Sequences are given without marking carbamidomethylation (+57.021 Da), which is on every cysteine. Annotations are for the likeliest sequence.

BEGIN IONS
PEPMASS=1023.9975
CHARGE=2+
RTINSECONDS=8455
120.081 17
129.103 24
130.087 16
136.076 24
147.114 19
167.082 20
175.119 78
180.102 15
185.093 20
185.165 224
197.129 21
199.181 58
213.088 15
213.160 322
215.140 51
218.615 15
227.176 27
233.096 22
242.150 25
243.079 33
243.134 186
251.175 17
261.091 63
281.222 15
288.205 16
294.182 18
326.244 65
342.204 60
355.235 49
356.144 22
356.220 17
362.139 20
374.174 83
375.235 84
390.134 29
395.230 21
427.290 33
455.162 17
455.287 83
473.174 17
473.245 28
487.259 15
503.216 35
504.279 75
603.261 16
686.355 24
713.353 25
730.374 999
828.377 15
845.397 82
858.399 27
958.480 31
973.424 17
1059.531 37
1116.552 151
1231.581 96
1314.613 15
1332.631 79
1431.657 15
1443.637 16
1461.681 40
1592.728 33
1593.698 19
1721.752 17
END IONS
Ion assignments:
175.119 → y1
288.205 → y2
375.235 → y3
504.279 → y4
730.374 → y6
845.397 → y7
958.480 → y8
1059.531 → y9
1116.552 → y10
1231.581 → y11
1332.631 → y12
1461.681 → y13
1721.752 → y15
213.160 → b2
326.244 → b3
455.287 → b4
713.353 → y6-17
828.377 → y7-17
1314.613 → y12-18
185.165 → a2
427.290 → a4
185.093 → internal DP-28
197.129 → internal TI-18
213.088 → internal DP
215.140 → internal TI
233.096 → internal EM-28
243.079 → internal EM-18
243.134 → internal IE
261.091 → internal EM
342.204 → internal VIE
356.144 → internal PEE
362.139 → internal MET
374.174 → internal IEM
390.134 → internal EME
473.245 → internal VIEM
503.216 → internal IEME
Peptide call: LVIEMETN[Deamidated]GTIDPEESIR (prob. 99%)
Chemical formula: C86H143N21O34S
Calculated monoisotopic mass: 2045.9827 Da
Precursor mass error: -1.1 ppm
Explained intensity: 84%
From protein: DNA-directed RNA polymerase subunit alpha (rpoA, B4F1K9)
Measured neutral mass: 2045.980 Da
Order not fixed by the main ion series: L1-V2, P13-E14

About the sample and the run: Species listed for the study: Candida albicans and Proteus mirabilis HI4320. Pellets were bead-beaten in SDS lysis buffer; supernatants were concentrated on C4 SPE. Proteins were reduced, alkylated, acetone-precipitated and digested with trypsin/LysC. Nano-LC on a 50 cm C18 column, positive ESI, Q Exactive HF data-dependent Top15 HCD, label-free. Conditions of this sample: strain: HI4320; medium: KBM cell culture medium; treatment: none (unconditioned medium); time: 5 h. Peptides were produced with trypsin as the protease. Spectrometer: Q Exactive HF.